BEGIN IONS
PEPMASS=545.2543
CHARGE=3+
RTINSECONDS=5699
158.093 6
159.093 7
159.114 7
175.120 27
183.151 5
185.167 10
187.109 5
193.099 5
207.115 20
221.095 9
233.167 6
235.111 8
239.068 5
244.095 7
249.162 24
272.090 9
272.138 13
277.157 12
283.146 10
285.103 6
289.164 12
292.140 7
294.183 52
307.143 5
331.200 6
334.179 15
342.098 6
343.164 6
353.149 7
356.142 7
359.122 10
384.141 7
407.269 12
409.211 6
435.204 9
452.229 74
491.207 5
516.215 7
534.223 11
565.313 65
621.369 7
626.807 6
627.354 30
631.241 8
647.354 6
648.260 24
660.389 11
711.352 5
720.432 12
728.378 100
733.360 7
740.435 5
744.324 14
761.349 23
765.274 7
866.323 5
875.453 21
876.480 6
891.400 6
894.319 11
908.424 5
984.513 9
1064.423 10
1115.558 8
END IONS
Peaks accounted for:
294.183: y2
407.269: y3
627.354: y5
740.435: y6
984.513: y8
1115.558: y9
626.807: y10 2+
235.111: b2
765.274: b6
894.319: b7
1064.423: b9
744.324: b12 2+
277.157: y2-NH3
207.115: a2
866.323: a7
334.179: int(LGY)
356.142: int(AM[Oxidation]H)
Proposed peptide: YAM[Oxidation]HMDELGYLFK (prob. 95%); alternatively YAMHM[Oxidation]DELGYLFK (prob. 5%)
Positional isomers that this scan does not fully resolve.
Theoretical neutral mass: 1632.7316 Da
Error: +5.8 ppm
Matched intensity: 26%
Stretches of unproven order: Y1-A2

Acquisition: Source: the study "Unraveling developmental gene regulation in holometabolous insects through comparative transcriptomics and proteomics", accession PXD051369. The sample was sourced from Bombyx mori. Protease for the digest: trypsin. MS instrument: Orbitrap Exploris 480 | fragmentation: HCD.